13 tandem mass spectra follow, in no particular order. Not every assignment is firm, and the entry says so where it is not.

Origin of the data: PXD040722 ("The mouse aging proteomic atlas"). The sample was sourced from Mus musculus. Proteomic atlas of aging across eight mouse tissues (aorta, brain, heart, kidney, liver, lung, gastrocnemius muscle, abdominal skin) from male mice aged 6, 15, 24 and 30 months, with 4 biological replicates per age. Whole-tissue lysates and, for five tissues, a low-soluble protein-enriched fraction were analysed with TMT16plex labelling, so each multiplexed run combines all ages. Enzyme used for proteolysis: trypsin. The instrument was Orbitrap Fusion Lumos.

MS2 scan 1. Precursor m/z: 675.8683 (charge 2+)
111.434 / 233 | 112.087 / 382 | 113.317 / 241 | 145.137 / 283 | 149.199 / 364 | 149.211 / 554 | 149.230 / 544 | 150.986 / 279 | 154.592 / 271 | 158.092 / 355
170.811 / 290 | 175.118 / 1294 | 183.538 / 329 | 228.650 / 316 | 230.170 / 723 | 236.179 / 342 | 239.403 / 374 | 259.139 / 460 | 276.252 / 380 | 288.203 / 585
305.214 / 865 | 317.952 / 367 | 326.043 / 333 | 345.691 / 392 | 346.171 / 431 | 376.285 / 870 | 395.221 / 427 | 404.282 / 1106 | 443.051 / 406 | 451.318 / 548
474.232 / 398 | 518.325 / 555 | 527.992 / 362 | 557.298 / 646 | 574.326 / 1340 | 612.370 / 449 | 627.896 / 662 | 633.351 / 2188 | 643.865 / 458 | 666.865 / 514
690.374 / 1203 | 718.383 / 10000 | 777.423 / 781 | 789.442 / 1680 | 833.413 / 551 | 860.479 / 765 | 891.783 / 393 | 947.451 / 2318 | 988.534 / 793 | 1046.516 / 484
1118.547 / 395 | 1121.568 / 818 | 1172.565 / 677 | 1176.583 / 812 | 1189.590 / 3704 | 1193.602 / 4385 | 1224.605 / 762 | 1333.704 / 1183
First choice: [TMTpro]-VNDGVAQSTR, probability 0.99
Peptide ends: one end was not made by the enzyme; Order not fixed by the main ion series: S8-T9
Fragment matches: 175.118 = y1; 718.383 = y7; 833.413 = y8; 947.451 = y9; 474.232 = y9++; 404.282 = b1; 518.325 = b2; 633.351 = b3; 690.374 = b4; 789.442 = b5; 860.479 = b6; 988.534 = b7; 158.092 = y1-NH3; 259.139 = y2-NH3; 346.171 = y3-NH3; 376.285 = a1; 666.865 = precursor-H2O++; 112.087 = Imm-R-NH3; 305.214 = tag ion

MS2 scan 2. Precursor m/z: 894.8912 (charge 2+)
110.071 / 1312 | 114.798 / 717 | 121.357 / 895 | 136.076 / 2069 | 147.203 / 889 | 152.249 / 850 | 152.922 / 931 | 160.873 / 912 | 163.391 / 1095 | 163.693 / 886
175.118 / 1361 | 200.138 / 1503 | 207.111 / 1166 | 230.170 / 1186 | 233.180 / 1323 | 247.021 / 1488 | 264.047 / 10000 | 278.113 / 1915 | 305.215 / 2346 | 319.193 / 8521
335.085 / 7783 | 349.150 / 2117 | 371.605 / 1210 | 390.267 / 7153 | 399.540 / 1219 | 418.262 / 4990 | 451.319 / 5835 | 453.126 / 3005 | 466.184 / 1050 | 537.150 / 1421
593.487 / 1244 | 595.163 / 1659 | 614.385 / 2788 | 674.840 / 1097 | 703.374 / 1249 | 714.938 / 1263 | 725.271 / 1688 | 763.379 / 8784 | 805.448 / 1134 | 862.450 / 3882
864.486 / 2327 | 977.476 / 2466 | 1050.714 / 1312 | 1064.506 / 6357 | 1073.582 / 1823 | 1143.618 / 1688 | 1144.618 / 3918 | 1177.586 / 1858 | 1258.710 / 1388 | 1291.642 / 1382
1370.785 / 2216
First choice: C[+45.9877]NAYNISDVC[+45.9877]YK[+304.2071], probability 0.90
Fragment matches: 451.319 = y1; 614.385 = y2; 763.379 = y3; 862.450 = y4; 977.476 = y5; 1064.506 = y6; 1177.586 = y7; 1291.642 = y8; 264.047 = b2; 335.085 = b3; 725.271 = b6; 247.021 = b2-NH3; 595.163 = b5-NH3; 278.113 = int. YN; 349.150 = int. NAY; 136.076 = Imm-Y; 305.215 = tag ion

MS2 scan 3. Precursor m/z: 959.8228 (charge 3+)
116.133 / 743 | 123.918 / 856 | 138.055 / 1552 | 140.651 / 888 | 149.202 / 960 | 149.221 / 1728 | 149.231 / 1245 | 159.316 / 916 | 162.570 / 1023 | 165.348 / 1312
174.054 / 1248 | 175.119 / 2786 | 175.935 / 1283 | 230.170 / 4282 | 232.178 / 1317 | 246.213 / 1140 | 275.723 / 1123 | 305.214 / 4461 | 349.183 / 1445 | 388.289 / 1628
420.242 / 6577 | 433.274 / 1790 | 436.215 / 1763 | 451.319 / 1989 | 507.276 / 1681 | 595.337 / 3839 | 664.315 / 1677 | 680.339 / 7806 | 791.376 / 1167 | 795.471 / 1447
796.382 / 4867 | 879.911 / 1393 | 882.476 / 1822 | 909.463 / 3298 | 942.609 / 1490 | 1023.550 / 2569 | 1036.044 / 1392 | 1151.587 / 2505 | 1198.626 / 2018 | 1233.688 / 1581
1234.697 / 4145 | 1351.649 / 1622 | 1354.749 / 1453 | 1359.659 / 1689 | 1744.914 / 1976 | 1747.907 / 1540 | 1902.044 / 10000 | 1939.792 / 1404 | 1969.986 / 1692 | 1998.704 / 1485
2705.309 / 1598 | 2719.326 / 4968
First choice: [TMTpro]-DSAW[Dioxidation]ILEQEDK[TMTpro]NQPFSSSR, probability 0.90
Order not fixed by the main ion series: A3-W4, L6-E7, Q8-D10, K11-Q13, P14-F15
Fragment matches: 175.119 = y1; 349.183 = y3; 436.215 = y4; 680.339 = y6; 1354.749 = y9; 420.242 = b1; 507.276 = b2; 796.382 = b4; 909.463 = b5; 1151.587 = b7; 791.376 = y7-NH3; 305.214 = tag ion

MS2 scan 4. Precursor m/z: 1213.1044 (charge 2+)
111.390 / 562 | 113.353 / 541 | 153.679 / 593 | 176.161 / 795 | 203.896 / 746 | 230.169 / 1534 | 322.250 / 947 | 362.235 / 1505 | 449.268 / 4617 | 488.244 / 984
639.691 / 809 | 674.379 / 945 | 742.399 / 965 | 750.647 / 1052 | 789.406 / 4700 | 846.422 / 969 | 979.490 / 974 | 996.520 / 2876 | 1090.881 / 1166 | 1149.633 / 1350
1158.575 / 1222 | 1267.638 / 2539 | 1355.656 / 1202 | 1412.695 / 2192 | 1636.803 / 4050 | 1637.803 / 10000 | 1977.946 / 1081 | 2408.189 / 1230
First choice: [TMTpro]-GSPGADGPAGSP[Oxidation]GTP[Oxidation]GPQGIAGQR, probability 0.35
Fragment matches: 996.520 = y10; 1267.638 = y13; 1636.803 = y18; 362.235 = b1; 449.268 = b2; 674.379 = b5; 789.406 = b6; 846.422 = b7; 1158.575 = b11; 979.490 = y10-NH3; 1977.946 = b20-NH3

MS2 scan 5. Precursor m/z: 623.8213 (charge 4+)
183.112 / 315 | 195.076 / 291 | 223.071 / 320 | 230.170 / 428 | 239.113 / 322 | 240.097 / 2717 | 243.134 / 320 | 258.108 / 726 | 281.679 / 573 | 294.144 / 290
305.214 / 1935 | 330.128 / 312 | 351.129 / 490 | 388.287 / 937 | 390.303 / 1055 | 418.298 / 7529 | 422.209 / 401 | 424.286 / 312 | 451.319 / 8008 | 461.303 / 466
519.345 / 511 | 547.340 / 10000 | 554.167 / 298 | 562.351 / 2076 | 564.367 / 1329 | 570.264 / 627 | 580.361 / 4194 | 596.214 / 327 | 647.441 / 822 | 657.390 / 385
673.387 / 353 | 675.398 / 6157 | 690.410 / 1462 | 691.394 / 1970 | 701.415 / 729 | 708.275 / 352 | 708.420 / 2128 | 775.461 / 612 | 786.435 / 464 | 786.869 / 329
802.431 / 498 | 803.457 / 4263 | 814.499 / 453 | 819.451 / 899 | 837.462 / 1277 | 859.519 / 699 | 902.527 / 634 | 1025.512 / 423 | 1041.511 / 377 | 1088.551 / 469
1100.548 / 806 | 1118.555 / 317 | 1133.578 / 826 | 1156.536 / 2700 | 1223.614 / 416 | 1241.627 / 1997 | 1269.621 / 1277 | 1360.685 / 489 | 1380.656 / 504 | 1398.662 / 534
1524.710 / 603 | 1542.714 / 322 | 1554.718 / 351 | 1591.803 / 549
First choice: [TMTpro]-LEQQVDDLEGSLEQEK[TMTpro] with an aluminium ion in place of three protons (+23.958 Da); the site is not settled, probability 0.90
Fragment matches: 451.319 = y1; 580.361 = y2; 708.420 = y3; 837.462 = y4; 418.298 = b1; 547.340 = b2; 675.398 = b3; 803.457 = b4; 902.527 = b5; 1041.511 = b6; 1156.536 = b7; 1269.621 = b8; 1398.662 = b9; 1542.714 = b11; 562.351 = y2-H2O; 281.679 = y2-H2O++; 690.410 = y3-H2O; 691.394 = y3-NH3; 819.451 = y4-H2O; 786.869 = y11-H2O++; 657.390 = b3-H2O; 786.435 = b4-NH3; 1380.656 = b9-H2O; 1524.710 = b11-H2O; 390.303 = a1; 519.345 = a2; 775.461 = a4; 1241.627 = a8; 240.097 = int. EQ-H2O; 243.134 = int. LE; 258.108 = int. EQ; 305.214 = tag ion

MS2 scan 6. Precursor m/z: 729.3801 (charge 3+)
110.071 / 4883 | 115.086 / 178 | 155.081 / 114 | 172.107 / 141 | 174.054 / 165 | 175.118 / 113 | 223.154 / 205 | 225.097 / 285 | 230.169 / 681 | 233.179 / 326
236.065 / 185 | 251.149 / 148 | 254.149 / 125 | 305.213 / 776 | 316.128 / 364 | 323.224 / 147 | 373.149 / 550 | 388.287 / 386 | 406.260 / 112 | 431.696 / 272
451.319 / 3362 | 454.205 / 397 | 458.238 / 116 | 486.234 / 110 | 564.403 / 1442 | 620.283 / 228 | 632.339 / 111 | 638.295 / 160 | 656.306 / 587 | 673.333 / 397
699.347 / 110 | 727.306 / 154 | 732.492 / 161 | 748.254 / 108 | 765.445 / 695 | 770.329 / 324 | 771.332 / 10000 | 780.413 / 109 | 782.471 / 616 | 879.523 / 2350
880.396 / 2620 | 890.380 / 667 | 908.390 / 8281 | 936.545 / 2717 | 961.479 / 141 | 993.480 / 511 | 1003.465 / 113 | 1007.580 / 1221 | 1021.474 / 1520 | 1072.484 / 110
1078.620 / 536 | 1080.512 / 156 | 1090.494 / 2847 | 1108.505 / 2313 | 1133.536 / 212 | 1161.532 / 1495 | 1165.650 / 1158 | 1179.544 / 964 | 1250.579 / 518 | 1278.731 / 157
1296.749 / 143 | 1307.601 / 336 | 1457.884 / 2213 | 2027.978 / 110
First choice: [+304.2071]-C[+45.9877]TTDHISAAGPW[+31.9898]LK[+304.2071], probability 0.40
Fragment matches: 451.319 = y1; 564.403 = y2; 782.471 = y3; 879.523 = y4; 936.545 = y5; 1007.580 = y6; 1078.620 = y7; 1165.650 = y8; 1278.731 = y9; 656.306 = b3; 771.332 = b4; 908.390 = b5; 1021.474 = b6; 1108.505 = b7; 1179.544 = b8; 1250.579 = b9; 1307.601 = b10; 765.445 = y3-NH3; 638.295 = b3-H2O; 890.380 = b5-H2O; 1003.465 = b6-H2O; 1090.494 = b7-H2O; 1161.532 = b8-H2O; 880.396 = a5; 993.480 = a6; 1080.512 = a7; 155.081 = int. GP; 223.154 = int. HI-CO; 251.149 = int. HI; 316.128 = int. PW[+31.9898]; 373.149 = int. GPW[+31.9898]; 486.234 = int. GPW[+31.9898]L; 110.071 = Imm-H; 305.213 = tag ion

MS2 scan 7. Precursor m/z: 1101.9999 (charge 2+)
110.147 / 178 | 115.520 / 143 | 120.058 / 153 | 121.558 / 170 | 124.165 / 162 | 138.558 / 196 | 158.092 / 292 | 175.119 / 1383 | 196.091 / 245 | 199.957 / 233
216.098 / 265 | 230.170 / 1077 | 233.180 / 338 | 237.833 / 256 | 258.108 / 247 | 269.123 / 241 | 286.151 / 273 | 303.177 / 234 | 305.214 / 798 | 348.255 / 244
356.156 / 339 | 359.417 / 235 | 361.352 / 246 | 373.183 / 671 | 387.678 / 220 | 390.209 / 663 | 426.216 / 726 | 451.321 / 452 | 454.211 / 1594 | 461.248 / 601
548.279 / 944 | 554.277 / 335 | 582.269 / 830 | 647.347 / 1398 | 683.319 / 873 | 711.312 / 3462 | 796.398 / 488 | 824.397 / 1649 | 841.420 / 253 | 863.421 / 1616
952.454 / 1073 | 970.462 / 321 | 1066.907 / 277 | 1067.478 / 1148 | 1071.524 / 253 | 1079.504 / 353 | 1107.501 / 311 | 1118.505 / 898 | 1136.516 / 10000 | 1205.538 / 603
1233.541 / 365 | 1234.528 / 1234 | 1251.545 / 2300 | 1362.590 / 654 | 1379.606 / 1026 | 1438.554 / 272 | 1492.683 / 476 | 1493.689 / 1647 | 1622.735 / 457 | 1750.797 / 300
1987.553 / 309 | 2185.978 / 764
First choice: [+304.2071]-C[+45.9877]QEIQN[+0.9840]GSESEVSASQR, probability 0.90
Fragment matches: 175.119 = y1; 303.177 = y2; 390.209 = y3; 461.248 = y4; 548.279 = y5; 647.347 = y6; 863.421 = y8; 1079.504 = y10; 1136.516 = y11; 1251.545 = y12; 1379.606 = y13; 1492.683 = y14; 454.211 = b1; 582.269 = b2; 711.312 = b3; 824.397 = b4; 952.454 = b5; 1067.478 = b6; 158.092 = y1-NH3; 286.151 = y2-NH3; 373.183 = y3-NH3; 1118.505 = y11-H2O; 1233.541 = y12-H2O; 1234.528 = y12-NH3; 426.216 = a1; 554.277 = a2; 683.319 = a3; 796.398 = a4; 216.098 = int. SQ; 258.108 = int. QE; 305.214 = tag ion

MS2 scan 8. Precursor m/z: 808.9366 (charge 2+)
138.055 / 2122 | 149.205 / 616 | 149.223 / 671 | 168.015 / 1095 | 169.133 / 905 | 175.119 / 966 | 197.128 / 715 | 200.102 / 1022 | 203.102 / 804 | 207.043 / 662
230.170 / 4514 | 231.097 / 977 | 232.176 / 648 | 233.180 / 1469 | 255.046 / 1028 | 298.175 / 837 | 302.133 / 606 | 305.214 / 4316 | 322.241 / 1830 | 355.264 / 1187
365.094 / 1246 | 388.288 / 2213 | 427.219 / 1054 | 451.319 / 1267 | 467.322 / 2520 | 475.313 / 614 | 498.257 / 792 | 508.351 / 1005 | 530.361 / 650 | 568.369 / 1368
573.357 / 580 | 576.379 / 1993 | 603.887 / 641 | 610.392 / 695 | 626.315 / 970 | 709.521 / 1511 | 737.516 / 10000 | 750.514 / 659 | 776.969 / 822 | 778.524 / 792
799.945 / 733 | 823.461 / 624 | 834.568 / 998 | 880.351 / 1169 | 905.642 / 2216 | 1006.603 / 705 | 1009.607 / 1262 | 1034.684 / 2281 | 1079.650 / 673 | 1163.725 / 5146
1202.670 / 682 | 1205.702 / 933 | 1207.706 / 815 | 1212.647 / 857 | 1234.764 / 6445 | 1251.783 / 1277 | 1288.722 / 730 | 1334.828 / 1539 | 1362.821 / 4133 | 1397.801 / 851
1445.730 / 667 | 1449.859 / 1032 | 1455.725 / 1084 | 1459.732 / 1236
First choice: [+304.2071]-K[+304.2071]PVTEAQSC[+45.9877], probability 0.85
Fragment matches: 168.015 = y1; 255.046 = y2; 880.351 = y8; 737.516 = b1; 834.568 = b2; 1034.684 = b4; 1163.725 = b5; 1234.764 = b6; 1362.821 = b7; 1449.859 = b8; 365.094 = y3-H2O; 573.357 = b5-H2O++; 709.521 = a1; 905.642 = a3; 1334.828 = a7; 169.133 = int. PV-CO; 197.128 = int. PV; 200.102 = int. AQ; 203.102 = int. TE-CO; 231.097 = int. TE; 298.175 = int. PVT; 302.133 = int. TEA; 427.219 = int. PVTE; 498.257 = int. PVTEA; 626.315 = int. PVTEAQ; 305.214 = tag ion

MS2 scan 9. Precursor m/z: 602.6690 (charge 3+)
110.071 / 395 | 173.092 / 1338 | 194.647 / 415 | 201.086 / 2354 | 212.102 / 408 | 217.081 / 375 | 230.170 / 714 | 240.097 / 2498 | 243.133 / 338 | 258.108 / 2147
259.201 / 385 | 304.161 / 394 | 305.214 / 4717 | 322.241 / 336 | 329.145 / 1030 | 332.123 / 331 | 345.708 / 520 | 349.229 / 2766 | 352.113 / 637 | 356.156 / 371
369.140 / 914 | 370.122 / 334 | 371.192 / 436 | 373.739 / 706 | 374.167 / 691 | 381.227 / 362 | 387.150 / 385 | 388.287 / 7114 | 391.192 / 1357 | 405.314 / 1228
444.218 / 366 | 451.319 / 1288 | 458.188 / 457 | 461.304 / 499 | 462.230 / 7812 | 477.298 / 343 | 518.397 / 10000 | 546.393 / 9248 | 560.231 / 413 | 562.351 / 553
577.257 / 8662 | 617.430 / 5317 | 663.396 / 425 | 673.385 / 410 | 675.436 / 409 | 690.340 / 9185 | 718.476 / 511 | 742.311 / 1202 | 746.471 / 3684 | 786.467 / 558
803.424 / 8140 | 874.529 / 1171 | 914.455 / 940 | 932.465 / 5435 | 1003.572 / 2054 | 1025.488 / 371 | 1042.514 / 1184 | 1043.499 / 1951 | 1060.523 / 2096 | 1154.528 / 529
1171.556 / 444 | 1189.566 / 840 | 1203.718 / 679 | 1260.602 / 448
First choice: K[TMTpro]IAEQELLDASER, probability 0.99
Order not fixed by the main ion series: K1-I2, E12-R13
Fragment matches: 304.161 = y2; 391.192 = y3; 462.230 = y4; 577.257 = y5; 690.340 = y6; 803.424 = y7; 932.465 = y8; 1060.523 = y9; 1189.566 = y10; 1260.602 = y11; 546.393 = b2; 617.430 = b3; 746.471 = b4; 373.739 = b4++; 874.529 = b5; 1003.572 = b6; 374.167 = y3-NH3; 444.218 = y4-H2O; 560.231 = y5-NH3; 914.455 = y8-H2O; 1042.514 = y9-H2O; 1043.499 = y9-NH3; 1171.556 = y10-H2O; 405.314 = a1; 518.397 = a2; 718.476 = a4; 173.092 = int. AE-CO; 201.086 = int. AE; 217.081 = int. SE; 240.097 = int. EQ-H2O; 243.133 = int. EL; 258.108 = int. EQ; 329.145 = int. AEQ; 369.140 = int. EQE-H2O; 371.192 = int. QEL; 387.150 = int. EQE; 458.188 = int. AEQE; 305.214 = tag ion

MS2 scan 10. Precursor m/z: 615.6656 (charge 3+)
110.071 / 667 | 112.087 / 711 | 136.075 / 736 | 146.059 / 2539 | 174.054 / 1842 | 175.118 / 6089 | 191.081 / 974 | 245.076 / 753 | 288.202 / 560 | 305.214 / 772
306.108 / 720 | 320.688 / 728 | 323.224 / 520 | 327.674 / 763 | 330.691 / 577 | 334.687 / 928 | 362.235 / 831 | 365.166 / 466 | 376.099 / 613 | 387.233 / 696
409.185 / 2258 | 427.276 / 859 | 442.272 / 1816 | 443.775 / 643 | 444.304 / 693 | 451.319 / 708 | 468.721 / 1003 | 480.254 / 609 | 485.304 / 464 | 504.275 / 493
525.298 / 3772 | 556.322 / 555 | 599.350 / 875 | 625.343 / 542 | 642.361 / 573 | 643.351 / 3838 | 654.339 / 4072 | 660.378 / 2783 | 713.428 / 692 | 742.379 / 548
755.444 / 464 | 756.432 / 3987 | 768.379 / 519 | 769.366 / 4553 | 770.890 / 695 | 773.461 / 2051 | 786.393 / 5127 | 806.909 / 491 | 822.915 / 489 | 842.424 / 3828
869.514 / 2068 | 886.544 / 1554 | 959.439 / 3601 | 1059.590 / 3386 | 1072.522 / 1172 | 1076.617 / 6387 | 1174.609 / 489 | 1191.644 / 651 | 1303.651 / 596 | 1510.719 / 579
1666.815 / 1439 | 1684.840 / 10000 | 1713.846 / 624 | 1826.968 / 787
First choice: [TMTpro]-GYEDW[Trp->Kynurenin]LLSEIRR, probability 0.90
Order not fixed by the main ion series: S8-E9, I10-R11
Fragment matches: 175.118 = y1; 444.304 = y3; 660.378 = y5; 330.691 = y5++; 773.461 = y6; 387.233 = y6++; 886.544 = y7; 443.775 = y7++; 1076.617 = y8; 1191.644 = y9; 742.379 = y11++; 362.235 = b1; 525.298 = b2; 654.339 = b3; 769.366 = b4; 959.439 = b5; 1072.522 = b6; 427.276 = y3-NH3; 556.322 = y4-NH3; 642.361 = y5-H2O; 643.351 = y5-NH3; 755.444 = y6-H2O; 756.432 = y6-NH3; 869.514 = y7-NH3; 1059.590 = y8-NH3; 1174.609 = y9-NH3; 1303.651 = y10-NH3; 245.076 = int. ED; 306.108 = int. DW[Trp->Kynurenin]; 112.087 = Imm-R-NH3; 136.075 = Imm-Y; 305.214 = tag ion

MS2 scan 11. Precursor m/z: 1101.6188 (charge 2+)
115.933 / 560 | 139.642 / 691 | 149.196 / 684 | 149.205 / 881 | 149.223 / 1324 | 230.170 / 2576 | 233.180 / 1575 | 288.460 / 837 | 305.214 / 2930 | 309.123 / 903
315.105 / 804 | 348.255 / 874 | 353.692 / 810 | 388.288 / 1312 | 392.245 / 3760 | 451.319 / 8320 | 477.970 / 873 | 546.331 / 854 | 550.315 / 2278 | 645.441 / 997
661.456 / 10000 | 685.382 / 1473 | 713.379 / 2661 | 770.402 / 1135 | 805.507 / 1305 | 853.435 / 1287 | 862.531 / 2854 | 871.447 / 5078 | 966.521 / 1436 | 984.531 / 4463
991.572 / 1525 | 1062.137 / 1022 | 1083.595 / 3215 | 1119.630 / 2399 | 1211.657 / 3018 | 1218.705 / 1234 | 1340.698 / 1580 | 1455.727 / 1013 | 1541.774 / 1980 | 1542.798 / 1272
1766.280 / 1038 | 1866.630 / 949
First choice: [TMTpro]-STGYGTLVQEGGSPIK[TMTpro], probability 0.99
Peptide ends: one end was not made by the enzyme; Order not fixed by the main ion series: T2-G3, G12-S13, P14-I15
Fragment matches: 451.319 = y1; 661.456 = y3; 805.507 = y5; 862.531 = y6; 991.572 = y7; 1119.630 = y8; 1218.705 = y9; 392.245 = b1; 550.315 = b3; 713.379 = b4; 770.402 = b5; 871.447 = b6; 984.531 = b7; 1083.595 = b8; 1211.657 = b9; 1340.698 = b10; 1541.774 = b13; 853.435 = b6-H2O; 966.521 = b7-H2O; 685.382 = a4; 305.214 = tag ion

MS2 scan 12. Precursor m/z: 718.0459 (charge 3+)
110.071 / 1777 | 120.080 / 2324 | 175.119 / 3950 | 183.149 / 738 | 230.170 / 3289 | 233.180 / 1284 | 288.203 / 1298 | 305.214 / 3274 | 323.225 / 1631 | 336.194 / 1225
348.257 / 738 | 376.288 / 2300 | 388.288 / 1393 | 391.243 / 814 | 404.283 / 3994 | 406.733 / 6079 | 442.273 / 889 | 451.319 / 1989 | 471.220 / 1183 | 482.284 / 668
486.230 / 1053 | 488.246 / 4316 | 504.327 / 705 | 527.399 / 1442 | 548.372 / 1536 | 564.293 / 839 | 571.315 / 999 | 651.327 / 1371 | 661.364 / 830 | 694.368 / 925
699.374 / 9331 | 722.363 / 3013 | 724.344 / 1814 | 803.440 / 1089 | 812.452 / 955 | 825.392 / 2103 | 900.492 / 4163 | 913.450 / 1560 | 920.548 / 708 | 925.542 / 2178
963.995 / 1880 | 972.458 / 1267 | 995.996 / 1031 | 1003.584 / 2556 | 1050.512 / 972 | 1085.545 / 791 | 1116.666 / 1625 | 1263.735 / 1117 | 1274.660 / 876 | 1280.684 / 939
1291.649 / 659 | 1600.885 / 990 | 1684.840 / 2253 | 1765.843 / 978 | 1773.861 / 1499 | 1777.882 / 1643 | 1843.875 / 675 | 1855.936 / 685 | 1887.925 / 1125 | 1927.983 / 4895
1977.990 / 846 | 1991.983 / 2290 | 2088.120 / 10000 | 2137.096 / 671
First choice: [+304.2071]-VC[+45.9877]GNTFLM[+15.9949]K[+304.2071]PSER, probability 0.90
Fragment matches: 175.119 = y1; 488.246 = y4; 920.548 = y5; 404.283 = b1; 724.344 = b4; 825.392 = b5; 972.458 = b6; 1085.545 = b7; 1977.990 = b12; 471.220 = y4-NH3; 1003.584 = y6-CH4SO; 1116.666 = y7-CH4SO; 1263.735 = y8-CH4SO; 1684.840 = y12-CH4SO; 1600.885 = b9-CH4SO; 376.288 = a1; 120.080 = Imm-F; 305.214 = tag ion

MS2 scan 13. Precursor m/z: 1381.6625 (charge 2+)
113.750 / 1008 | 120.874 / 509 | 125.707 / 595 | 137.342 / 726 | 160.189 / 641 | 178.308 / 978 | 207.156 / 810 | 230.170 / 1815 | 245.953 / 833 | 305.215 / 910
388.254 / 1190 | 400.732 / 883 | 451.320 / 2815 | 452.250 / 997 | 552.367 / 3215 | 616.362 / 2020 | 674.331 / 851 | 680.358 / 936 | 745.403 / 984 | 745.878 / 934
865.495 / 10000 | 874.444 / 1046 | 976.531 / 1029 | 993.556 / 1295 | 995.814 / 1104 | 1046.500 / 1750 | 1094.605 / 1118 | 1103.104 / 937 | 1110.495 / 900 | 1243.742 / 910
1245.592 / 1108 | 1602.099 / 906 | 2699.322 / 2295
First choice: [TMTpro]-M[Oxidation]LDEEGDAQTEETQPSETK[TMTpro], probability 0.90
Peptide ends: one end was not made by the enzyme; Order not fixed by the main ion series: L2-D3, E4-D7, A8-E12, P15-E17
Fragment matches: 451.320 = y1; 552.367 = y2; 865.495 = y5; 993.556 = y6; 1094.605 = y7; 452.250 = b1; 680.358 = b3; 1110.495 = b7; 976.531 = y6-NH3; 616.362 = b3-CH4SO; 745.403 = b4-CH4SO; 874.444 = b5-CH4SO; 1046.500 = b7-CH4SO; 1245.592 = b9-CH4SO; 305.215 = tag ion